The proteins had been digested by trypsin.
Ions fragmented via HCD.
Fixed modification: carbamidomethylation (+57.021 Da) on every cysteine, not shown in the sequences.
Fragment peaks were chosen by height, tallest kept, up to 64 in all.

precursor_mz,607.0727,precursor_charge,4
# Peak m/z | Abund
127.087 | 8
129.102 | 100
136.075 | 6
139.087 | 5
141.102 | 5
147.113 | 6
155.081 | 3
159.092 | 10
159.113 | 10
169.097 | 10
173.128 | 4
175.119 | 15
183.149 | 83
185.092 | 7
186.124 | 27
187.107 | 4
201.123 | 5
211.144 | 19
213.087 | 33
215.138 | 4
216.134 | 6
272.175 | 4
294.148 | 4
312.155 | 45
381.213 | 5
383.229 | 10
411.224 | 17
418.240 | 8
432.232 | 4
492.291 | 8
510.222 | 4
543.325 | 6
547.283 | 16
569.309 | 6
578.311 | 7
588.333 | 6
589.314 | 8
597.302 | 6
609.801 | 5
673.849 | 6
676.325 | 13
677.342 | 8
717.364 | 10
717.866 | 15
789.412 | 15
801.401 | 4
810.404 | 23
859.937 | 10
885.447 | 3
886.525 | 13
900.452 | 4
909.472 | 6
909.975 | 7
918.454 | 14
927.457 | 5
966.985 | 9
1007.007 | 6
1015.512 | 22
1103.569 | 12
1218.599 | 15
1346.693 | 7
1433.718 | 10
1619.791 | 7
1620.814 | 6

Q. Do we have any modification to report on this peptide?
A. The answer is no.

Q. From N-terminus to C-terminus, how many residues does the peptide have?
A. It contains 22 residues.

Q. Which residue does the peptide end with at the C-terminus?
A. Arginine [R].

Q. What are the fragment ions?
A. 175.119 is y1, 418.240 is y4, 547.283 is y5, 676.325 is y6, 789.412 is y7, 918.454 is y8, 1103.569 is y10, 1218.599 is y11, 609.801 is y11²⁺, 1346.693 is y12, 673.849 is y12²⁺, 1433.718 is y13, 717.364 is y13²⁺, 1619.791 is y14, 810.404 is y14²⁺, 859.937 is y15²⁺, 909.472 is y16²⁺, 966.985 is y17²⁺, 1015.512 is y18²⁺, 677.342 is y18³⁺, 186.124 is b2, 801.401 is y14-H2O²⁺, 1007.007 is y18-NH3²⁺, 169.097 is b2-NH3, 312.155 is internal PDV, 411.224 is internal PDVV, 597.302 is internal PDVVW, 159.092 is imm W, 717.866 is y13²⁺ 13C, 909.975 is y16²⁺ 13C

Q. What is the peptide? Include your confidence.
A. GKPIPDVVWSKDGKELEETAAR
Conf.: 99%
Alternative assignments: none

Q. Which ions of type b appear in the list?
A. b2.

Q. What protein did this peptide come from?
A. Titin (TTN, Q8WZ42), residues 25660 to 25681.

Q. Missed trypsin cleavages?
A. Count: 2. Location: after K11 and K14.

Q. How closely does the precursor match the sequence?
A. Calculated m/z: 607.0735; error: -1.3 ppm.